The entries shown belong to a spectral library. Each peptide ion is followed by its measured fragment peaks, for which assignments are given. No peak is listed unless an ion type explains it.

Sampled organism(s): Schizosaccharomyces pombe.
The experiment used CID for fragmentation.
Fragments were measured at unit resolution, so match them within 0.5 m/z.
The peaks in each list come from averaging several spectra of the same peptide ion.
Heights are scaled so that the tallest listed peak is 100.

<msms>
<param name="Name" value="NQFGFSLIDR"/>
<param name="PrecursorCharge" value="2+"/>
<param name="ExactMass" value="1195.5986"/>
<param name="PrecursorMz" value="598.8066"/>
<mz_array>226.20 243.10 290.20 390.30 403.40 429.40 516.40 589.60 732.60 750.50 751.40 807.40 808.50 954.50 955.60</mz_array>
<intensity_array>10 18 7 21 11 8 10 37 7 14 7 55 16 100 42</intensity_array>
<label>"b(2)-NH3+" "b(2)+" "y(2)+" "b(3)+" "y(3)+" "b(4)-H2O+" "y(4)+" "precursor-H2O++" "y(6)-H2O+" "y(6)+" "y(6)+ isotope" "y(7)+" "y(7)+ isotope" "y(8)+" "y(8)+ isotope"</label>
</msms>
Confidence: 99%

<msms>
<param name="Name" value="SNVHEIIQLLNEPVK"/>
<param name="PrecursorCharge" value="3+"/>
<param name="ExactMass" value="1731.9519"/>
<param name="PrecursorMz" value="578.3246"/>
<mz_array>343.30 397.50 406.60 452.40 461.20 470.80 472.40 509.00 517.90 527.60 569.20 586.30 587.40 631.40 680.30 696.10 699.40 700.50 793.70 812.50 813.40 921.40 940.40 1034.50</mz_array>
<intensity_array>11 7 7 20 31 12 6 18 100 11 27 21 8 6 15 20 65 14 41 42 11 14 9 8</intensity_array>
<label>"y(3)+" "b(7)++" "y(7)++" "b(8)-H2O++" "b(8)++" "y(8)++" "y(4)+" "b(9)-H2O++" "b(9)++" "y(9)++" "y(5)-NH3+" "y(5)+" "y(5)+ isotope" "b(11)++" "b(6)+" "b(12)++" "y(6)+" "y(6)+ isotope" "b(14)++" "y(7)+" "y(7)+ isotope" "b(8)+" "y(8)+" "b(9)+"</label>
</msms>
Confidence: 99%